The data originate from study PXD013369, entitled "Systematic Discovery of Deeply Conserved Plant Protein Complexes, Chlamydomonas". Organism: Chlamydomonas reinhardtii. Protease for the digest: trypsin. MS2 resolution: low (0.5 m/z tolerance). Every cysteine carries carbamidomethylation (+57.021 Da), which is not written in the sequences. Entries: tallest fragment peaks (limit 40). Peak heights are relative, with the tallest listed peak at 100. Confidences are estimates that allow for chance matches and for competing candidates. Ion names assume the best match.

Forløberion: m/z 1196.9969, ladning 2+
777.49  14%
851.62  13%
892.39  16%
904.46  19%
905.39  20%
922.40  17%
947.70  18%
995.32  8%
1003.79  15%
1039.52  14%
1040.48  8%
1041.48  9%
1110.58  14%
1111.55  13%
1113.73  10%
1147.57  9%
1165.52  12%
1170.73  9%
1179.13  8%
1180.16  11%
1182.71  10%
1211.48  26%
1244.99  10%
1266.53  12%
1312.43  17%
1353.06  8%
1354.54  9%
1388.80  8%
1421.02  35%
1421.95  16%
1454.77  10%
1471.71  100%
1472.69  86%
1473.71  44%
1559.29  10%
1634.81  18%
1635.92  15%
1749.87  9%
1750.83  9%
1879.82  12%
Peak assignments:
ion	m/z
y7	777.49
y8	892.39
b8-H2O	904.46
b8-NH3	905.39
b8	922.40
y17-H2O++	995.32
y9	1039.52
y9 M+1	1040.48
y10	1110.58
b10-NH3	1165.52
b10	1182.71
y11	1211.48
b11-NH3	1266.53
b12	1354.54
y13-NH3	1454.77
y13	1471.71
y13 M+1	1472.69
y14	1634.81
y14 M+1	1635.92
y15	1749.87
y15 M+1	1750.83
What it could be:
#1 GINTEEDYPYTAM(+15.99)DGQCDVAK 0.90
Precursor error: -1.8 ppm
Share of listed intensity explained: 62%
Backbone bonds with an ion: 8 of 20
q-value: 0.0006
Protein: Uncharacterized protein (CHLRE_09g407700v5, A0A2K3DFE4)
Protein's organism: Chlamydomonas reinhardtii
Order taken from the database: G1-E6, P9-Y10, G15-K21